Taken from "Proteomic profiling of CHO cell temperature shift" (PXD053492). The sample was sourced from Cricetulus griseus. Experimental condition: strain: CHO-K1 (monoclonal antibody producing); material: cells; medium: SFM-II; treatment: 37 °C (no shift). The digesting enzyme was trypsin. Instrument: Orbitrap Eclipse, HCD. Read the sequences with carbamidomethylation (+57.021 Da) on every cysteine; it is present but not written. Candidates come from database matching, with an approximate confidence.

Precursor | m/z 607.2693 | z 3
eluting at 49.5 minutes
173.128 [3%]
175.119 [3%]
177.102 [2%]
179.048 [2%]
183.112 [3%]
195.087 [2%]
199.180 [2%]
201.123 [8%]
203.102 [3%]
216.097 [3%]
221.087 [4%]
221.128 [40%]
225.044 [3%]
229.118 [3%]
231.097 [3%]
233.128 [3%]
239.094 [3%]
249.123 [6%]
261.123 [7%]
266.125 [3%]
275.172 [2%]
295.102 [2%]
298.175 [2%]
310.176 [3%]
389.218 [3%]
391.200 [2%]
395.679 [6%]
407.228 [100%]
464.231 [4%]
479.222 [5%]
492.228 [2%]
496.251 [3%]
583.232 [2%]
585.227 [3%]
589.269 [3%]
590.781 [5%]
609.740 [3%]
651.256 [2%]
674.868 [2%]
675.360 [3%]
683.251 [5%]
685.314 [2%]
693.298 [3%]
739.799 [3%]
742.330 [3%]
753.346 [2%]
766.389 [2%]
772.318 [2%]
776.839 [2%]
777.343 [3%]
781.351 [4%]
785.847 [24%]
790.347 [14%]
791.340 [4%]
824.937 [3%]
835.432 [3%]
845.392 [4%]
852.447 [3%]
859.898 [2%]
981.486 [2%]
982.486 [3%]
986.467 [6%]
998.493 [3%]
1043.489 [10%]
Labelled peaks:
175.119  y1 +R
464.231  y4 +TMG
693.298  y6 +ND
790.347  y7 +P
395.679  y7 2+
986.467  y9 +PV
1043.489  y10 +G
590.781  y11 2+ +H
742.330  y14 2+ +DST
785.847  y15 2+ +S
249.123  b2 +TF
776.839  y15-H2O 2+
777.343  y15-NH3 2+
221.128  a2
Candidate: TFSDSTHGPVPNDTMGR picked at isotope +1
Confidence: 90%
PTMs: none
Molecular formula: C75H115N23O28S
Calculated monoisotopic mass: 1817.8003 Da
Backbone bonds with an ion: 9 of 16
Residues the ladder does not order: T1-F2, D4-T6, P9-V10, N12-D13, T14-G16